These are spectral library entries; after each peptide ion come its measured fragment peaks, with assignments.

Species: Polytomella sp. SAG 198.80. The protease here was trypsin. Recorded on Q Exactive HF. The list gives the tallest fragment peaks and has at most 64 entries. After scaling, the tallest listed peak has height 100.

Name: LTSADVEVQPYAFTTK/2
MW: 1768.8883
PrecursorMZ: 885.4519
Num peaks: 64
101.071 2 immonium Q
187.144 2 a2
215.138 3 b2
226.118 3 int QP
274.102 5 int SAD
284.159 4 b3-H2O
313.149 7
332.160 5 int PYA
339.202 2
344.143 3 int DVE
349.208 5 y3
375.151 6 int TSAD
398.239 4
408.223 3
426.234 16
443.193 5
451.232 3
459.328 2
470.224 3 b5-H2O
474.218 3
479.229 4 int PYAF
484.204 2
488.231 4 b5
496.276 11 y4
502.211 3
511.323 4
513.247 3
539.318 4
546.362 7
562.264 5
567.314 13 y5
585.251 2
587.299 2 b6
603.262 2
626.330 3
670.323 4
681.323 3 int PYAFTT
698.334 3 b7-H2O
730.374 4 y6
732.439 3
754.417 2
758.415 2
784.412 2
797.391 3 b8-H2O
809.413 9 y7-H2O
827.426 89 y7
870.407 3
900.532 30
920.454 3
938.458 43 y8-NH3
955.477 14 y8
957.418 4
1011.530 4
1029.558 16
1032.489 7
1054.551 26 y9
1144.585 18
1165.595 10 y10-H2O
1183.595 53 y10
1231.629 100
1282.654 21 y11
1344.711 62
1397.683 19 y12
1457.783 25
ID confidence: firm

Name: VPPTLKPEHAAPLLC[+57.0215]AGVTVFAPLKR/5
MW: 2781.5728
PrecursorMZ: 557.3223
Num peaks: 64
120.081 6 immonium F
133.043 2 immonium C(cam)
169.133 4 a2
173.128 2 int VT-CO
175.119 3 y1
197.129 4 b2
201.124 3 int VT
249.123 2
258.145 2 int GVT
289.096 6 int C[+57.0215]AG
311.172 2
344.143 3
366.231 4 y6++
381.218 2 b11+++
411.224 3
415.765 2 y7++
466.278 15
467.253 4
473.263 8
486.270 5
496.322 2 y4-NH3
506.236 3 int PEHAA
508.311 2 b5
513.351 26 y4
521.788 35
538.292 6
544.334 12 y10++
563.299 3
570.317 14
571.321 22 b11++
578.332 9
579.854 8 y11++
584.387 22 y5
597.312 3
609.323 4
612.856 9
619.847 4 b12++
626.856 35
634.313 3
634.870 3
652.315 7
659.865 11 y12++
662.388 5
669.385 8
676.391 22 b13++
683.401 11
716.404 3 y13++
717.902 4
731.456 100 y6
747.420 3
763.408 4
767.424 3
772.385 9
830.525 35 y7
870.439 5
874.471 4
885.456 9
931.571 77 y8
945.513 42
1042.569 14
1087.660 24 y10
1141.633 18 b11
1155.648 31
1268.737 19
ID confidence: firm